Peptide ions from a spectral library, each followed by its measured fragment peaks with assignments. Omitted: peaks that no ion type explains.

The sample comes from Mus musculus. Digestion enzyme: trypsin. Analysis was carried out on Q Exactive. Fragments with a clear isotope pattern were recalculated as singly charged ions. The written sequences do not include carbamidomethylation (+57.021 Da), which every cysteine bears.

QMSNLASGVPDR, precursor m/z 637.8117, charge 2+
(175.119 4892) "y1";
(202.082 2423) "SN internal";
(232.111 2959) "a2";
(242.095 1914) "b2-H2O";
(243.080 1194) "b2-NH3";
(260.107 1861) "b2";
(315.167 864) "SNL internal";
(329.131 695) "b3-H2O";
(330.109 651) "b3-NH3";
(347.138 495) "b3";
(370.172 1915) "y3-NH3";
(387.199 7509) "y3";
(443.169 1119) "b4-H2O";
(444.156 2888) "b4-NH3";
(486.268 850) "y4";
(543.291 2888) "y5";
(556.252 622) "b5-H2O";
(557.239 4484) "b5-NH3";
(627.291 621) "b6-H2O";
(628.280 581) "b6-NH3";
(630.320 6943) "y6";
(701.357 9999) "y7";
(814.441 1930) "y8";
(928.480 1393) "y9";
(1015.516 7026) "y10"
ID confidence: confident

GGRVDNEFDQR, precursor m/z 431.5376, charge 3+
(120.081 7681) "Imm-F";
(175.119 2933) "y1";
(271.152 878) "b3";
(286.152 1339) "y2-NH3";
(303.177 9999) "y2";
(418.205 3396) "y3";
(485.244 2132) "b5";
(565.273 2598) "y4";
(599.286 2323) "b6";
(700.333 758) "a7";
(728.330 1432) "b7"
ID confidence: confident